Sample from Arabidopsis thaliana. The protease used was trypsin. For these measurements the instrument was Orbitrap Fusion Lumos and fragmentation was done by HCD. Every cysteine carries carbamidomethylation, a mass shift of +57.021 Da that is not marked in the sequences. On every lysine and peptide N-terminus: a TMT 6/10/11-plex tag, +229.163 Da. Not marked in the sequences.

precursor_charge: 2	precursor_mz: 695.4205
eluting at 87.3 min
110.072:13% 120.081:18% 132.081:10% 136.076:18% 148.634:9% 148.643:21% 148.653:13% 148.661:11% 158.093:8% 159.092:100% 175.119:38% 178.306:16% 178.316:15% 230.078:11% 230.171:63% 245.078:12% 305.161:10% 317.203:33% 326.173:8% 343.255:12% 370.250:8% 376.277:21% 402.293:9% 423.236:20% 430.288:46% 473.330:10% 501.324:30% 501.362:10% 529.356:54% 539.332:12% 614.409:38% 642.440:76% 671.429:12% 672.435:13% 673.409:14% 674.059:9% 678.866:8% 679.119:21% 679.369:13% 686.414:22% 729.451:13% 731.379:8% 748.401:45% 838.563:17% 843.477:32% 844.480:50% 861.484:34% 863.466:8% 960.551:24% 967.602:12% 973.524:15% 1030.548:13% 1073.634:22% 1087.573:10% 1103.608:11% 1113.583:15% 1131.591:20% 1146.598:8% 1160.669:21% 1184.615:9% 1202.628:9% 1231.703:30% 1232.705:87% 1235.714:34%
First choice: SLVLPVETFR (0.99)
Mods: only the fixed ones
Calculated monoisotopic mass: 1388.8230 Da
Share of listed intensity explained: 43%
Cleavages seen: 7 of 9
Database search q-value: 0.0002
Observed mass: 1388.826 Da
Marked peaks:
- 642.440: b4
- 230.171: cleaved tag
- 529.356: b3
- 430.288: b2
- 748.401: y6
- 175.119: y1
- 861.484: y7
- 317.203: b1
- 843.477: y7-H2O
- 960.551: y8
- 686.414: p-H2O++
- 1073.634: y9
- 423.236: y3
- 120.081: F immonium
- 838.563: b6
- 967.602: b7
- 305.161: y2-NH3
- 501.362: a3
- 402.293: a2
- 158.093: y1-NH3
- 326.173: int PVE
- 731.379: y6-NH3